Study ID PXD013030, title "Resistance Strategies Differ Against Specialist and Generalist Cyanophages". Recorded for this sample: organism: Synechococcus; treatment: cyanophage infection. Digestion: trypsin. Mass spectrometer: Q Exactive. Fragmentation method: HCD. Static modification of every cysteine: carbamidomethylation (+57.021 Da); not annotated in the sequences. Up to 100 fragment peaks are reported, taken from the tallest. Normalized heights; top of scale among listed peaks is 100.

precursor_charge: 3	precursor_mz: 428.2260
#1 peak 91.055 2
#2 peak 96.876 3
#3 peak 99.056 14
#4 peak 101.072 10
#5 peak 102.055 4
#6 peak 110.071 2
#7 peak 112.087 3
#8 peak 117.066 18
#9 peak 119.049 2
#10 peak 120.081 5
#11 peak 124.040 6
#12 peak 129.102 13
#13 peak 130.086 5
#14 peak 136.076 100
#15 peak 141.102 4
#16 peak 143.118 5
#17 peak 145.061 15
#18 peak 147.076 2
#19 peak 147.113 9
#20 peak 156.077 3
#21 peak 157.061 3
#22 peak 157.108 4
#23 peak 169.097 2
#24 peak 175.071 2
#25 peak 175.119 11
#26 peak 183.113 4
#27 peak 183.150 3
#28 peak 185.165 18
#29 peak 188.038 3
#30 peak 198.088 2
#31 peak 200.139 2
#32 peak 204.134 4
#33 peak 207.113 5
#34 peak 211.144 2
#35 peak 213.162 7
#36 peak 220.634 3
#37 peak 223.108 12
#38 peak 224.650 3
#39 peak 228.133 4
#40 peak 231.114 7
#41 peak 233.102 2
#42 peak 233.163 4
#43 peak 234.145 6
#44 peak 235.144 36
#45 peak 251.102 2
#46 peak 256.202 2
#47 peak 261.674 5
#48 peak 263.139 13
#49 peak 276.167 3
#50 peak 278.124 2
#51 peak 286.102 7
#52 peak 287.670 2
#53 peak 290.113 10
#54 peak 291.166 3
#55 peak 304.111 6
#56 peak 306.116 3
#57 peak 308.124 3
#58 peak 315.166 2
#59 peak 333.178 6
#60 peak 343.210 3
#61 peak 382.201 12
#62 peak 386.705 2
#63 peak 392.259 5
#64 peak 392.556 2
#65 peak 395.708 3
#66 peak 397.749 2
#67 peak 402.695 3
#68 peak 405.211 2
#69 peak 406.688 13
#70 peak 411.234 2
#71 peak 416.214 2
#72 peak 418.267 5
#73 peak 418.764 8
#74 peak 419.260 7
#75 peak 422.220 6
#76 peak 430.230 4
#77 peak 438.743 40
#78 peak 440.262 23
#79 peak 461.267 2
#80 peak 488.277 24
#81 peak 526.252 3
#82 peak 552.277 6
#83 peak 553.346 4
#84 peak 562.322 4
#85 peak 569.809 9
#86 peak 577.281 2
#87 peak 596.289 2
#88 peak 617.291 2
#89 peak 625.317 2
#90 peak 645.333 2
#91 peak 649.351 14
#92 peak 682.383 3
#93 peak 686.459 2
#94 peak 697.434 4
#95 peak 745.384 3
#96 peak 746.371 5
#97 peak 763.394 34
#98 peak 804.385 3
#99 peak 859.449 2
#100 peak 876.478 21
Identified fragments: 102.06 is E immonium, 117.07 is a2, 129.10 is y1-H2O, 130.09 is y1-NH3, 136.08 is Y immonium, 145.06 is b2, 147.11 is y1, 200.14 is int. LN-CO, 223.11 is int. SY-CO, 228.13 is int. LN, 235.14 is int. YV-CO, 251.10 is int. SY, 263.14 is int. YV, 290.11 is b3-H2O, 308.12 is b3, 315.17 is y3-H2O, 333.18 is y3, 382.20 is y7^2, 416.21 is int. LNST, 422.22 is precursor-H2O^3, 430.23 is y8-NH3^2, 438.74 is y8^2, 461.27 is y4, 488.28 is y9^2, 562.32 is y5, 569.81 is y10^2, 617.29 is b6-NH3, 649.35 is y6, 745.38 is y7-H2O, 746.37 is y7-NH3, 763.39 is y7, 804.39 is b8-H2O, 859.45 is y8-NH3, 876.48 is y8
Interpretation: GSYVLNSTKGEK, probability 99%
Modified residues: none | Chemical formula: C55H91N15O20 | Calculated monoisotopic mass: 1281.6565 Da | Error: -0.2 ppm | Explained intensity: 60% | Bond coverage: 9 of 11 | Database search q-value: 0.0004 | Measured neutral mass: 1281.656 Da